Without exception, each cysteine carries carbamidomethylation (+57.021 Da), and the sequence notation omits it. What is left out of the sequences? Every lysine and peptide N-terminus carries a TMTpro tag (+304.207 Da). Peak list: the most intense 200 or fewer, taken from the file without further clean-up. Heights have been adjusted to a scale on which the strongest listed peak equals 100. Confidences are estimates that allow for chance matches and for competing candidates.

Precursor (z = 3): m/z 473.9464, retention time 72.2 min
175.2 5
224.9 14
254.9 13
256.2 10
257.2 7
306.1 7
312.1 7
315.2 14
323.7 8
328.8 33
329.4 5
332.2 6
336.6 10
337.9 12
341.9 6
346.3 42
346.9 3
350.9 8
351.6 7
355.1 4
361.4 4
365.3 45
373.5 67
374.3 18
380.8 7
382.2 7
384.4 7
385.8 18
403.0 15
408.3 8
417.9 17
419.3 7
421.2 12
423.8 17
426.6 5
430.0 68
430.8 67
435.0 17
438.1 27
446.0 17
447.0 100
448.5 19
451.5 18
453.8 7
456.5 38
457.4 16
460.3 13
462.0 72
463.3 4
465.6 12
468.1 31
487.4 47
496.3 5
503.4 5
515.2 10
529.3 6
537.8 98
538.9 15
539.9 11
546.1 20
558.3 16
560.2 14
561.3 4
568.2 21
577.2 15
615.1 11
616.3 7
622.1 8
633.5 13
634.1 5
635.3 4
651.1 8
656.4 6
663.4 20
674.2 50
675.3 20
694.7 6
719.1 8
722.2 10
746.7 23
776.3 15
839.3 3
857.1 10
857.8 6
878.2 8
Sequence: LQSLNLTGNR [0.99]
Calculated mass: 1418.8166 Da
Backbone bonds with an ion: 5 of 9
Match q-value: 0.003
Organism: Mus musculus
Measured neutral mass: 1418.817 Da
Residues the ladder does not order: L1-Q2, S3-L4, G8-R10
Assignments:
346.3	y3
447.0	y4
560.2	y5
674.2	y6
337.9	y6++
438.1	y8++
546.1	b2
430.8	b5++
487.4	b6++
537.8	b7++
468.1	p-H2O+++
561.3	y5 isotope
675.3	y6 isotope

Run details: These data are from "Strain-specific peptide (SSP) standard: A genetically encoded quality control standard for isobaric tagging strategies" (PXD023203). Sample origin: Mus musculus. Experimental condition: material: liver; mixed channels: liver from 8 mouse strains (129S1/SvImJ, A/J, C57BL/6J, CAST/EiJ, NOD/ShiLtJ, NZO/HlLtJ, PWK/PhJ, WSB/EiJ). Protease for the digest: trypsin. Instrument = Orbitrap Eclipse; fragmentation = CID. Low-resolution MS/MS; allow 0.5 m/z on fragment masses.